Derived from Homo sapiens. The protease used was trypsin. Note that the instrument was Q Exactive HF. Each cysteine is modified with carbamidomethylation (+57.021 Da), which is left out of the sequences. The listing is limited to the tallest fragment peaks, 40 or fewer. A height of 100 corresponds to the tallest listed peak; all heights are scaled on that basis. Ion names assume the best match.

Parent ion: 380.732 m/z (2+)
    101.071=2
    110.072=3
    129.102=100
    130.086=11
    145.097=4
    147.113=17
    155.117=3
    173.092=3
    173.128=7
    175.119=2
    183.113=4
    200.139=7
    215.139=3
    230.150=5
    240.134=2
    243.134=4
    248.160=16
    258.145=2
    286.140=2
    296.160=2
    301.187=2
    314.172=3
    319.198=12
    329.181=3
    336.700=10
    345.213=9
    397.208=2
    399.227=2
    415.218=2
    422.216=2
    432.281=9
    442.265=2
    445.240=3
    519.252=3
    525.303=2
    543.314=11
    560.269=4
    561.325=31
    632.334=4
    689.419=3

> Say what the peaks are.
147.113 is y1+ +K, 248.160 is y2+ +T, 319.198 is y3+ +A, 432.281 is y4+ +L, 561.325 is y5+ +E, 689.419 is y6+ +K, 345.213 is y6++, 200.139 is b2+ +AK, 329.181 is b3+ +E, 442.265 is b4+ +L, 129.102 is y1-H2O+, 130.086 is y1-NH3+, 230.150 is y2-H2O+, 543.314 is y5-H2O+, 336.700 is y6-NH3++, 183.113 is b2-NH3+, 301.187 is a3+, 145.097 is int. AT-CO, 173.092 is int. AT, 215.139 is int. EL-CO, 240.134 is int. KE-H2O, 243.134 is int. EL, 258.145 is int. KE, 296.160 is int. ELA-H2O, 314.172 is int. ELA, 415.218 is int. ELAT

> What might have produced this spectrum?
AKELATK
P(correct): 99%
Could also be: none

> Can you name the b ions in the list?
b2, b3 and b4.

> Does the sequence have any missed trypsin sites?
Missed after K2; count 1.

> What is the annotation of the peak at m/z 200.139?
m/z 200.139 is labelled b2+, which refers to the first 2 residues (AK), charge 1+.

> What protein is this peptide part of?
Large ribosomal subunit protein eL8 (RPL7A, P62424), residues 258 to 264.